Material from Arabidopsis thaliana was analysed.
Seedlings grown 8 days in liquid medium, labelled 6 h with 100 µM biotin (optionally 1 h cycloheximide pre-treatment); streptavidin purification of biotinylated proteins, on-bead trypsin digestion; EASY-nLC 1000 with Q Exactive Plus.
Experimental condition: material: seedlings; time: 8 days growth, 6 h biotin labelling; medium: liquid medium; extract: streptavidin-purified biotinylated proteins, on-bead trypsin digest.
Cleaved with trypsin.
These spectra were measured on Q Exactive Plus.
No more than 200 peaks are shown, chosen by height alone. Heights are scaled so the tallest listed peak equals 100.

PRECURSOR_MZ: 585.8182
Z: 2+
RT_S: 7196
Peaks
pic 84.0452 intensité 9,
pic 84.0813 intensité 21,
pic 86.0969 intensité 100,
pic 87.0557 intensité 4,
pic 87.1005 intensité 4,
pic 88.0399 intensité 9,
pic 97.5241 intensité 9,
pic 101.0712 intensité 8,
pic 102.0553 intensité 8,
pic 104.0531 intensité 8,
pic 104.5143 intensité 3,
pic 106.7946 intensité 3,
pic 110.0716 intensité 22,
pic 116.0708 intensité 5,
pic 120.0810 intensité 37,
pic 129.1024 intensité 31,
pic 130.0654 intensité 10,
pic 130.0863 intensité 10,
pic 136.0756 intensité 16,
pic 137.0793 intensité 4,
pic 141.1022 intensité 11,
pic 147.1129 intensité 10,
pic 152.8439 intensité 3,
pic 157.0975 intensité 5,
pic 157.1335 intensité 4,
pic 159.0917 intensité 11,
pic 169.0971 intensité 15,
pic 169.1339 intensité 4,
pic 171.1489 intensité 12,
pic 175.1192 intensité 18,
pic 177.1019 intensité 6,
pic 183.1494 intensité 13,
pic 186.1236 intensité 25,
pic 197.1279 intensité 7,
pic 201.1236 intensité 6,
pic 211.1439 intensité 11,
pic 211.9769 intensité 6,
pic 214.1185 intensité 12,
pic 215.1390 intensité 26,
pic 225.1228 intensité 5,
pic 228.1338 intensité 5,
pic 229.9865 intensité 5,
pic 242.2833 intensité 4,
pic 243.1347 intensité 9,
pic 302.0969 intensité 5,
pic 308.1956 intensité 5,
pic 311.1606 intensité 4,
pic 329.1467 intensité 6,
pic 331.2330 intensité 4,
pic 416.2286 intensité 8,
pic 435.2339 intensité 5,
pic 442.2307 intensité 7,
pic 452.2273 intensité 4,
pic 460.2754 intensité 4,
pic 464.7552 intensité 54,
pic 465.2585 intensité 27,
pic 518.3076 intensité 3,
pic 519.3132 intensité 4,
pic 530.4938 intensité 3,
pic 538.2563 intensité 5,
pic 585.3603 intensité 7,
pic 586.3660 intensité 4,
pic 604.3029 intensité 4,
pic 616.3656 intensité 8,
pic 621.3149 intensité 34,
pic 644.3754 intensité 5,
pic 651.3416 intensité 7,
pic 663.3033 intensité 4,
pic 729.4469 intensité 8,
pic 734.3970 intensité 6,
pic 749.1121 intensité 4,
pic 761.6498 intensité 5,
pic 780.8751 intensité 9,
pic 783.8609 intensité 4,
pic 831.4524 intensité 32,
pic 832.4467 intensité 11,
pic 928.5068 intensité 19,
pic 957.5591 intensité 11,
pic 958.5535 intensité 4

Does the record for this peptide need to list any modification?
Modifications to report: none.

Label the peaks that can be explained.
175.12 y1 +R; 621.31 y4 +PWY; 311.16 y4++; 734.40 y5 +L; 831.45 y6 +P; 416.23 y6++; 928.51 y7 +P; 464.76 y7++; 243.13 b2 +EI; 225.12 b2-H2O; 102.06 a1; 215.14 a2; 183.15 int(IP-CO); 211.14 int(IP); 308.20 int(IPP); 84.05 imm. E-H2O; 86.10 imm. L/I; 136.08 imm. Y; 159.09 imm. W; 87.10 imm. L/I isotope; 137.08 imm. Y isotope; 465.26 y7++ isotope

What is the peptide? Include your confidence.
EIPPLPWYR [0.98]

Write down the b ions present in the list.
b2.

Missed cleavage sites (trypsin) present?
Missed sites: 0.

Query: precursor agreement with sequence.
Against the calculated m/z of 585.8189, the error is -1.3 ppm.

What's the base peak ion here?
Assignment for m/z 86.0969: imm. L/I, i.e. the immonium ion of leucine or isoleucine.